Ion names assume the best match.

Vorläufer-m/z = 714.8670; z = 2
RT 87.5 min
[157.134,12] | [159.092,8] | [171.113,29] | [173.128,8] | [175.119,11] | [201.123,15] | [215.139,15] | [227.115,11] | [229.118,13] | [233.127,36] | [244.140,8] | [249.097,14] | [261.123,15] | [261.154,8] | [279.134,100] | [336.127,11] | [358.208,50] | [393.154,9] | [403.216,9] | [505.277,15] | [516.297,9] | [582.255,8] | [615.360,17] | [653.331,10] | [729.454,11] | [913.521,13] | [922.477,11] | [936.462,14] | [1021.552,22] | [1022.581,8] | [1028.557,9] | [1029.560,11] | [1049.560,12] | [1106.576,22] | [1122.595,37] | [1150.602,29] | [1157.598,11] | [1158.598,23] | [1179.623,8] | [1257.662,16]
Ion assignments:
y2 +PY	279.134
b2 +SR	244.140
b6	653.331
b8 +PW	936.462
b9 +L	1049.560
b10 +T	1150.602
y2-H2O	261.123
b2-NH3	227.115
a9	1021.552
imm W	159.092
Top candidate: SRPPNTPWLTPY (high, 85%); or another sequence or form (very low, 15%)
Formula: C67H97N17O18; Calculated monoisotopic mass: 1427.7197 Da; Mass error: -0.2 ppm; Bond coverage: 5 of 11; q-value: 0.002; Protein match: VOC domain-containing protein (Rmet_2982, Q1LJ21); Observed mass: 1427.719 Da; Specificity: one end was not made by the enzyme

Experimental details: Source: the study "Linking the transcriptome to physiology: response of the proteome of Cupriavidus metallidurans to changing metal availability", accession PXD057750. The sample analysed here came from Cupriavidus metallidurans CH34. Sample details: medium: Tris-buffered mineral salt medium with sodium gluconate. The proteins underwent trypsin digestion. Tandem mass spectra were obtained on Orbitrap Exploris 480 by means of HCD fragmentation.